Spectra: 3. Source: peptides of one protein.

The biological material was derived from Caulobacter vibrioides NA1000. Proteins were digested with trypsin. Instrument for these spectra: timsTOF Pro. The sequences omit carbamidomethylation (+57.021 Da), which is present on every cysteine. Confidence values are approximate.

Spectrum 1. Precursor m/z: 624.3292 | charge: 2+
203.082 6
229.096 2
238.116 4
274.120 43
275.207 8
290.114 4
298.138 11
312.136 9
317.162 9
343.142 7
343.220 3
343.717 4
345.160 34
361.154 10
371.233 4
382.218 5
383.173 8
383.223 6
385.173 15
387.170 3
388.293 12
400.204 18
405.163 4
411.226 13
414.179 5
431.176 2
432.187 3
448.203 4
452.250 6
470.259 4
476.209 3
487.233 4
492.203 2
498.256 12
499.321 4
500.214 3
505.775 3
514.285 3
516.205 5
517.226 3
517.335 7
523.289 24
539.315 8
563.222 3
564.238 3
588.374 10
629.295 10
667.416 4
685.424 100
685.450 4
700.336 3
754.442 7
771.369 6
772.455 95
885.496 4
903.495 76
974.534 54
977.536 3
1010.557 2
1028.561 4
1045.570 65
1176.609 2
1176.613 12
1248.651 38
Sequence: AMAAMSPAELKK (confidence 0.99)
Peaks accounted for: 275.207 [y(2)], 388.293 [y(3)], 517.335 [y(4)], 588.374 [y(5)], 685.424 [y(6)], 343.220 [y(6)++], 772.455 [y(7)], 903.495 [y(8)], 452.250 [y(8)++], 974.534 [y(9)], 1045.570 [y(10)], 523.289 [y(10)++], 1176.613 [y(11)], 203.082 [b(2)], 274.120 [b(3)], 345.160 [b(4)], 499.321 [y(4)-H2O], 667.416 [y(6)-H2O], 754.442 [y(7)-H2O], 885.496 [y(8)-H2O], 514.285 [y(10)-H2O++], 317.162 [a(4)], 290.114 [internal AMS], 298.138 [internal PAE], 361.154 [internal AAMS], 385.173 [internal SPAE], 387.170 [internal AMSP], 405.163 [internal MAAM], 411.226 [internal PAEL], 539.315 [internal PAELK]

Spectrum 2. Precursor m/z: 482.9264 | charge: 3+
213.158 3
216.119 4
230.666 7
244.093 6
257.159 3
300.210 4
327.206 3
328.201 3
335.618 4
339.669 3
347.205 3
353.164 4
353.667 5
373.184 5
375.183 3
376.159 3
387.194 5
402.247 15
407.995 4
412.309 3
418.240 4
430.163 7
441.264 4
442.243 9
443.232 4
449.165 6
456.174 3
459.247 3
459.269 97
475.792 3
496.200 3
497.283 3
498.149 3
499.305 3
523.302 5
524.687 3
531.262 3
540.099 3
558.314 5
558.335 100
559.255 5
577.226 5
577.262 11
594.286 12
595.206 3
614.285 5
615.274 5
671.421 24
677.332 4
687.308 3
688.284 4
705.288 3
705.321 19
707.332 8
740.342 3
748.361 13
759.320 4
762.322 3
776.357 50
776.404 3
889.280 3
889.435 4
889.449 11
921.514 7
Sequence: KFADDQAIVGGLGR (confidence 0.99)
Peaks accounted for: 402.247 [y(4)], 459.269 [y(5)], 558.335 [y(6)], 671.421 [y(7)], 347.205 [b(3)], 577.262 [b(5)], 705.321 [b(6)], 353.164 [b(6)++], 776.357 [b(7)], 889.435 [b(8)], 328.201 [y(3)-NH3], 442.243 [y(5)-NH3], 559.255 [b(5)-H2O], 687.308 [b(6)-H2O], 748.361 [a(7)], 213.158 [internal IV], 244.093 [internal DQ], 449.165 [internal FADD]

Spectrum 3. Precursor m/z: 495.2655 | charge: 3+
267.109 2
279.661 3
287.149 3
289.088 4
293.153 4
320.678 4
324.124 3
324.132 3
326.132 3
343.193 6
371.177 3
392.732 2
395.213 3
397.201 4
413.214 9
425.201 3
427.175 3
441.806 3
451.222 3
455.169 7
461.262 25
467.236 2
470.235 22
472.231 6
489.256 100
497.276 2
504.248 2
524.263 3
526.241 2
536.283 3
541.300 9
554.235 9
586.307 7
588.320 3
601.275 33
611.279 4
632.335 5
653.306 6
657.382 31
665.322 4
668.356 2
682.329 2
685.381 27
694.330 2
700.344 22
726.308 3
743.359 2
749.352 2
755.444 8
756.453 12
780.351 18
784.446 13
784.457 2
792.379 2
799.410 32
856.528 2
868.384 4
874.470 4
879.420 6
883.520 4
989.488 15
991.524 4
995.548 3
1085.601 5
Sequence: FRGQPVVVMGHEK (confidence 0.99)
Peaks accounted for: 413.214 [y(3)], 470.235 [y(4)], 601.275 [y(5)], 700.344 [y(6)], 799.410 [y(7)], 995.548 [y(9)], 489.256 [b(4)], 586.307 [b(5)], 685.381 [b(6)], 343.193 [b(6)++], 784.446 [b(7)], 392.732 [b(7)++], 883.520 [b(8)], 536.283 [b(10)++], 682.329 [y(6)-H2O], 287.149 [b(2)-NH3], 472.231 [b(4)-NH3], 668.356 [b(6)-NH3], 461.262 [a(4)], 657.382 [a(6)], 756.453 [a(7)], 267.109 [internal HE], 324.132 [internal GHE], 455.169 [internal MGHE]

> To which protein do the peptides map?
Acetyl-coenzyme A carboxylase carboxyl transferase subunit alpha (accA, B8H2N7).

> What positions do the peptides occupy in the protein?
KFADDQAIVGGLGR (92-105), FRGQPVVVMGHEK (106-118), AMAAMSPAELKK (294-305).

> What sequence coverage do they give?
Covered: 39 of 320 residues = 12%.